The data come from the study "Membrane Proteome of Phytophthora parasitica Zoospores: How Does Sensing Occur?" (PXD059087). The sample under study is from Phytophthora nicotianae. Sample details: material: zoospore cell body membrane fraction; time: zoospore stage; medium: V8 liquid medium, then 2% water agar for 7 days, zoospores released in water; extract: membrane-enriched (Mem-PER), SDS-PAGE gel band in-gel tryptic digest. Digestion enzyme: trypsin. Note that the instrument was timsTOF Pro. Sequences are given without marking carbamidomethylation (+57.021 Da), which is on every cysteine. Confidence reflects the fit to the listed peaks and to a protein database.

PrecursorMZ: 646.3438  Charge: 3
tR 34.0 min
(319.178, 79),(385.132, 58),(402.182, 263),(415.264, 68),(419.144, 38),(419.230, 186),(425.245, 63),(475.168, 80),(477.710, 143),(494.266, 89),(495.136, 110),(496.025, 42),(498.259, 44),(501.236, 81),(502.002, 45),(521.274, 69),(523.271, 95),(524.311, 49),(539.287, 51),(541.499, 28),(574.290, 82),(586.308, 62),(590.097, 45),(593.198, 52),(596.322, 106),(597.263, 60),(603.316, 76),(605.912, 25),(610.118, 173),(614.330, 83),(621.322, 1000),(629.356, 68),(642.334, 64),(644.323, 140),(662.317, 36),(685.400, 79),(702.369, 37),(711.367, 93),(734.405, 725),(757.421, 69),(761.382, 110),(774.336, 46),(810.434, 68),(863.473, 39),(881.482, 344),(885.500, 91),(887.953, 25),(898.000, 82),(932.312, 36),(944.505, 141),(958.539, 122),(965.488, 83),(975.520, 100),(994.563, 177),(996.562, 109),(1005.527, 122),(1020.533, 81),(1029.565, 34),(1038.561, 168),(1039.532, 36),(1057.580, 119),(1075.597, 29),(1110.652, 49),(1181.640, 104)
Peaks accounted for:
621.322: y6
734.405: y7
881.482: y8
419.230: y4
994.563: y9
1038.561: b10-H2O
603.316: y6-H2O
757.421: b7
629.356: b6
810.434: b8-H2O
425.245: b4-H2O
524.311: b5-H2O
863.473: y8-H2O
1039.532: b10-NH3
Candidates, best first:
1. LETVVSQADIFITTTGNK 0.90
Mods: none
Chemical formula: C85H141N21O30
Precursor error: -3.0 ppm
Share of listed intensity explained: 43%
Bonds covered: 7 of 17
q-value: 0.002
Precursor neutral mass: 1936.010 Da